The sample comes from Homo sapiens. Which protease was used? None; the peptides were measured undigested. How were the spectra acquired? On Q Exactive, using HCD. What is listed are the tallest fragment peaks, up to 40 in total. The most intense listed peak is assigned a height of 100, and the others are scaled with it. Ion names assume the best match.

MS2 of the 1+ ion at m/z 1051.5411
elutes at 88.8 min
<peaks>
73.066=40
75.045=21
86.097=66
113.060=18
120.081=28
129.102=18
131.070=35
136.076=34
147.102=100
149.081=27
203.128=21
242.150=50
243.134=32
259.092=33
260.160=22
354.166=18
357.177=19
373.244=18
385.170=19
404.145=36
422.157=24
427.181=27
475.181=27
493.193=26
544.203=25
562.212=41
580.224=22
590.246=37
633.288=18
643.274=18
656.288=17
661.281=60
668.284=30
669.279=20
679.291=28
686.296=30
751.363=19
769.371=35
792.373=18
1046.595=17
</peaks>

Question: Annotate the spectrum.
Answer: {"y2 +QL": 260.16, "y3 +L": 373.24, "b2 +EE": 259.09, "b3 +Y": 422.16, "b4 +A": 493.19, "b5 +S": 580.22, "b6 +V": 679.29, "b7 +L": 792.37, "y2-H2O": 242.15, "b4-H2O": 475.18, "b5-H2O": 562.21, "b6-H2O": 661.28, "imm(L/I)": 86.10, "imm(Y)": 136.08}

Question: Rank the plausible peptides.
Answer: EEYASVLQL
How sure: 0.90

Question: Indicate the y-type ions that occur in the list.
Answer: y2 and y3.

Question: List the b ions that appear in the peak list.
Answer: b2, b3, b4, b5, b6 and b7.

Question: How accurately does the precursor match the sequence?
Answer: Against the calculated m/z of 1051.5306, the error is +10.0 ppm.

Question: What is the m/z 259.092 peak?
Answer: m/z 259.092 represents b2, namely the first 2 residues (EE), charge 1+.